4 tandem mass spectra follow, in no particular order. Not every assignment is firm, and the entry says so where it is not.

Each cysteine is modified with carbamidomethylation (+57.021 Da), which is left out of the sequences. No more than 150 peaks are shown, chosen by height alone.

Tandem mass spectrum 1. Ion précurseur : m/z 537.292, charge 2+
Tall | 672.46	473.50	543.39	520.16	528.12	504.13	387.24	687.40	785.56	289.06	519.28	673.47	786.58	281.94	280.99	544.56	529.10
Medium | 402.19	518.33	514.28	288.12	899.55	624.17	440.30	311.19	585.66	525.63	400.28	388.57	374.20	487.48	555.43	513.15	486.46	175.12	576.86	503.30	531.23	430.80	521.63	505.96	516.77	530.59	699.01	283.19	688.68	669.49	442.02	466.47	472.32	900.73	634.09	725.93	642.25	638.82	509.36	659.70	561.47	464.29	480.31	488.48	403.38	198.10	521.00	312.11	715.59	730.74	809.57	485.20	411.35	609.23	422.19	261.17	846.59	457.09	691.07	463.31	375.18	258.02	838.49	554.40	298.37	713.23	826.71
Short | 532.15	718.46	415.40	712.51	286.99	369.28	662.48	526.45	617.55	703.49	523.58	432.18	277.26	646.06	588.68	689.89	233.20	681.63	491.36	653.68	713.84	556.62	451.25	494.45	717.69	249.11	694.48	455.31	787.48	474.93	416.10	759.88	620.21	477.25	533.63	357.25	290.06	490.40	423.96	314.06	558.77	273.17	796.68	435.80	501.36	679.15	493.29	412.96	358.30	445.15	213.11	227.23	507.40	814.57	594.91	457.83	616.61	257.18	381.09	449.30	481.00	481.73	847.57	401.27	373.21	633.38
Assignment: QCLDRLIR
Probability correct: 0.65
Other possibilities: something unlisted, probability 0.35
Interpreted peaks: [(672.46, "y5"), (473.50, "y7^2"), (528.12, "precursor-H2O^2"), (785.56, "y6"), (289.06, "b2"), (673.47, "y5+i"), (402.19, "b3"), (288.12, "y2"), (899.55, "b7"), (374.20, "a3"), (175.12, "y1"), (900.73, "b7+i"), (403.38, "b3+i"), (261.17, "a2")]

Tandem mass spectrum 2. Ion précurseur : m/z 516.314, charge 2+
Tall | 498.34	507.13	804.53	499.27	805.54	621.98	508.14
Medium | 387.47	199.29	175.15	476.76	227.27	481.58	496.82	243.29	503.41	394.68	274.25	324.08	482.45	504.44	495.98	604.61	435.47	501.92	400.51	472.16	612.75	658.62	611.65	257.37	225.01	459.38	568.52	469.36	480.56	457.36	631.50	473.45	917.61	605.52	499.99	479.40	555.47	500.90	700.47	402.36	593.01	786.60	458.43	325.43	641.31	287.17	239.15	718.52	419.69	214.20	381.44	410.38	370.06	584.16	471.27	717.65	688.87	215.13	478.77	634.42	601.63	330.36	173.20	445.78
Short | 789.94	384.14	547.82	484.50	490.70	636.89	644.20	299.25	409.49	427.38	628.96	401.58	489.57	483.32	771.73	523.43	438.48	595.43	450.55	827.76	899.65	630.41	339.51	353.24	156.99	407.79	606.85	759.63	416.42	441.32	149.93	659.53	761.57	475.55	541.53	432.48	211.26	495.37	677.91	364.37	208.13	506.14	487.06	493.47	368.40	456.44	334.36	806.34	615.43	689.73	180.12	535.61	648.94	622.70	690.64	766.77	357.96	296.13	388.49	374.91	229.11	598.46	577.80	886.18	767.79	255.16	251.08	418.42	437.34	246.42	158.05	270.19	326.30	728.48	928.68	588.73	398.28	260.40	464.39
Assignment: LICDILKR isolated at M+1
Probability correct: 0.90
Other possibilities: -
Modified residues: only the fixed ones
Chemical formula: C45H83N13O12S
Share of listed intensity explained: 24%
Interpreted peaks: [(507.13, "precursor-H2O^2"), (804.53, "y6"), (805.54, "y6+i"), (199.29, "a2"), (175.15, "y1"), (227.27, "b2"), (459.38, "y7^2"), (917.61, "y7"), (416.42, "y3"), (615.43, "b5"), (728.48, "b6")]

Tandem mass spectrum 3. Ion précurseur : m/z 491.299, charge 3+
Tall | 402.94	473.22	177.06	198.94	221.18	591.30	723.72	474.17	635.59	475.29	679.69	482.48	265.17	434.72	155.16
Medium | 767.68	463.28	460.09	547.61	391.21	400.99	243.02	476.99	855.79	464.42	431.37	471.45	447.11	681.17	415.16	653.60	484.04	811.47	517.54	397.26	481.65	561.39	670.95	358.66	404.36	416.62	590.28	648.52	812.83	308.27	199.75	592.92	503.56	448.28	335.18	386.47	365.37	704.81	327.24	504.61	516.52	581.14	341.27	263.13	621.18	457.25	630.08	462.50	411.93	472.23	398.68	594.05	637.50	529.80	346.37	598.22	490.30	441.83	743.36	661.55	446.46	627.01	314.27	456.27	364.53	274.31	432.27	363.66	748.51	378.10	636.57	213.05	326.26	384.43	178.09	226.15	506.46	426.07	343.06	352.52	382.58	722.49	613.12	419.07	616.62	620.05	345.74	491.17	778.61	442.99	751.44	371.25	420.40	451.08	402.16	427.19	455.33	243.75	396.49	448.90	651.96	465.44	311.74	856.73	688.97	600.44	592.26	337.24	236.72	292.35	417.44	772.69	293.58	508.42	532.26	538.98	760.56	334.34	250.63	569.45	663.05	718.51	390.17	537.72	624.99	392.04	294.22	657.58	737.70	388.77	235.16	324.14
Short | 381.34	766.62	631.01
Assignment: no confident match

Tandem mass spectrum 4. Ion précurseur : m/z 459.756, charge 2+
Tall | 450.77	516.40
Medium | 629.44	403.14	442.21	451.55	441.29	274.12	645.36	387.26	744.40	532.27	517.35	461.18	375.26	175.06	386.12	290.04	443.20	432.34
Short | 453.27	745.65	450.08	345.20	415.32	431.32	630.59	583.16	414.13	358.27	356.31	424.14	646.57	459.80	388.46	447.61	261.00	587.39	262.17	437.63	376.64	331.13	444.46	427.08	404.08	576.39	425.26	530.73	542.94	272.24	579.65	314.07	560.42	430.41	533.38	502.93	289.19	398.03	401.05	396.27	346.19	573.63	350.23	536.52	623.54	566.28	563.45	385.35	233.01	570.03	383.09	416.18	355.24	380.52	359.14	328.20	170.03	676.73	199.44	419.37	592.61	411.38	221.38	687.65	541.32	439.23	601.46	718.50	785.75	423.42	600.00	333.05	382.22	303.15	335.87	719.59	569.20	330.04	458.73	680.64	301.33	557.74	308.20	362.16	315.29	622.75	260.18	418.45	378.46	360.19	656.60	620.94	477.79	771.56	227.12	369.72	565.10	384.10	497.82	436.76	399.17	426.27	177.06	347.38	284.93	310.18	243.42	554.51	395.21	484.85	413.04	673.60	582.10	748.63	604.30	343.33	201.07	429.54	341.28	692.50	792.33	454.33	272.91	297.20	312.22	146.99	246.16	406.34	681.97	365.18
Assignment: LCEKGRR
Probability correct: 0.85
Other possibilities: something unlisted, probability 0.15
Modified residues: only the fixed ones
Chemical formula: C36H67N15O11S
Share of listed intensity explained: 44%
Protein: RING finger protein 214 (Rnf214, Q8BFU3)
Taxon: Mus musculus
Interpreted peaks: [(450.77, "precursor-H2O^2"), (516.40, "y4"), (403.14, "b3"), (274.12, "b2"), (645.36, "y5"), (744.40, "b6"), (517.35, "y4+i"), (375.26, "a3"), (175.06, "y1"), (386.12, "b3-NH3"), (404.08, "b3+i")]

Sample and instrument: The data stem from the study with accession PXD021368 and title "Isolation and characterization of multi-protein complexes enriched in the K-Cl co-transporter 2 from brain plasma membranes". Organism of origin: Mus musculus. Kcc2-containing protein complexes were affinity purified from mouse forebrain plasma membranes and resolved by BN-PAGE into 300, 600 and 800 kDa bands. Bands were analysed by label-free LC-MS/MS against IgG control IPs to find Kcc2-associated proteins. A separate SDS-PAGE band was used to map Kcc2 phosphorylation sites. MS instrument: LTQ Orbitrap Velos. Fragment m/z values are accurate only to about 0.5.